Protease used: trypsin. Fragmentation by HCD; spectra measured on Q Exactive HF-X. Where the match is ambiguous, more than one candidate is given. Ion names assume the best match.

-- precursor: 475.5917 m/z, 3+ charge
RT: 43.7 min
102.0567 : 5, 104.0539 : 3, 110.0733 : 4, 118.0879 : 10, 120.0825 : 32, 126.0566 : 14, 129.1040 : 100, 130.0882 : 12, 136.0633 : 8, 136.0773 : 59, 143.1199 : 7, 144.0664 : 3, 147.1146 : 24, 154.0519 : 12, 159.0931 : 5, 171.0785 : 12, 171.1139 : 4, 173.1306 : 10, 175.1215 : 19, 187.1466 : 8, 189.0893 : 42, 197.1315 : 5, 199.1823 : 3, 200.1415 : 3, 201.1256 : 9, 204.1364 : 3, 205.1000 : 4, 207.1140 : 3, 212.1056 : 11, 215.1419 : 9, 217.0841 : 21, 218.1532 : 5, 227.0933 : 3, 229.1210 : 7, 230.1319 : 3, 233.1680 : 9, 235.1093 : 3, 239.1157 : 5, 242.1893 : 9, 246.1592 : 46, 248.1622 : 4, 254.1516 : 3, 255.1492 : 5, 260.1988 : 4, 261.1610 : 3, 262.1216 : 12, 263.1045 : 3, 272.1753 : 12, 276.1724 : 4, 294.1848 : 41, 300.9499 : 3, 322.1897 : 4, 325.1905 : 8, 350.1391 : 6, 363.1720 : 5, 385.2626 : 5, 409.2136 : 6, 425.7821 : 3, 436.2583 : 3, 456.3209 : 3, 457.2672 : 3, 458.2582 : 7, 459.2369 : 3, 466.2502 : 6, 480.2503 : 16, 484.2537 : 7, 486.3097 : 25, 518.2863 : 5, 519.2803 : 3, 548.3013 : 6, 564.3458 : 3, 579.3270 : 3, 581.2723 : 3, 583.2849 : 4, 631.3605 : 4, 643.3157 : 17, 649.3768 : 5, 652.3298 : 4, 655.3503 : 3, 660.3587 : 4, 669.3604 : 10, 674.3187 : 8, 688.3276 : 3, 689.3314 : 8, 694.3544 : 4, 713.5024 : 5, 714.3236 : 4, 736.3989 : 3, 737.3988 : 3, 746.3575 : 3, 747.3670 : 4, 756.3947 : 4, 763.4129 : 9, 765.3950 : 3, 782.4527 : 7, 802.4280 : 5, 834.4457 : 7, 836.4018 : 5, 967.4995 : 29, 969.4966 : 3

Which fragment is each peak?
147.11 is y1; 294.18 is y2; 409.21 is y3; 480.25 is y4; 643.32 is y5; 756.39 is y6; 967.50 is y8; 484.25 is y8^2; 548.30 is y9^2; 217.08 is b2; 669.36 is b6; 782.45 is b7; 129.10 is y1-H2O; 130.09 is y1-NH3; 276.17 is y2-H2O; 660.36 is y11-H2O^2; 189.09 is a2; 325.19 is PNI internal; 350.14 is YAD internal; 674.32 is PNIYAD internal; 102.06 is imm E; 120.08 is imm F; 136.08 is imm Y

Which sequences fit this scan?
SEIKPNIYADFK (0.99)

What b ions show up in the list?
b2, b6 and b7.

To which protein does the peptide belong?
3-oxoacyl-[acyl-carrier protein] reductase (C122C_0885, A0ABM9V3Q7, Leuconostoc gasicomitatum), residues 40 to 51 (other genes whose proteins hold it: 2).

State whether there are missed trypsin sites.
Count: 0.